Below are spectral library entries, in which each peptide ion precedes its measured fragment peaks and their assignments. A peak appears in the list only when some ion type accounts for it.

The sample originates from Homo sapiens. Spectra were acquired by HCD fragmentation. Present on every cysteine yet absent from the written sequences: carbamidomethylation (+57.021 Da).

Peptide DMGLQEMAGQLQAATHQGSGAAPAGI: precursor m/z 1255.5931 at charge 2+
171.113	5	y2-H2O
189.124	6	y2
219.080	8	a2
226.119	9	int. PAG
240.135	5	int. AAP
242.150	8	y3-H2O
247.075	17	b2
260.160	13	y3
297.156	7	int. GAAP
299.172	12	int. GLQ
304.096	48	b3
357.213	100	y4
371.140	3	int. QEM-H2O
371.194	5	int. LQE
389.150	6	int. QEM
389.186	8	a4
417.181	12	b4
428.214	5	int. GLQE
428.249	22	y5
430.211	3	int. MGLQ
545.242	6	b5
656.273	7	b6-H2O
674.281	16	b6
805.325	6	b7
876.370	5	b8
965.482	13	y11
1066.544	7	y12
1137.575	6	y13
1174.537	4	b11
1208.593	13	y14
1449.765	6	y16
1634.826	11	y18
Estimated confidence: confident

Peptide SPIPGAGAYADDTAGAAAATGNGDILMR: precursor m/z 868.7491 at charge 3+
115.087	2	int. AA-CO
129.066	2	int. GA
136.076	4	imm Y
143.081	4	int. AA
155.082	5	int. PG
157.097	6	a2
159.076	2	int. TG
173.092	3	int. TA
175.119	15	y1
185.092	18	b2
200.103	13	int. AGA
214.118	3	int. AAA
226.120	3	int. PGA
283.140	3	int. PGAG
286.140	3	int. GDI
289.134	3	y2-NH3
298.176	35	b3
306.158	12	y2
354.177	5	int. PGAGA
419.242	18	y3
517.241	10	int. PGAGAY
523.286	5	b6
532.326	33	y4
586.300	5	y12-H2O 2+
647.353	4	y5
650.331	3	y14-H2O 2+
651.344	15	b8
814.407	16	b9
875.440	100	y8
885.448	15	b10
958.481	4	y9-H2O
976.487	95	y9
1000.479	4	b11
1029.512	12	y10-H2O
1047.534	68	y10
1100.538	4	y11-H2O
1101.526	10	y11-NH3
1115.490	20	b12
1118.569	46	y11
1145.532	4	y25-NH3 2+
1146.029	6	y25-NH3 2+ 13C
1189.590	22	y12
1198.519	6	b13-H2O
1216.538	4	b13
1287.601	5	b14
1317.661	6	y14
1318.662	6	y14 13C
1344.616	14	b15
Estimated confidence: probable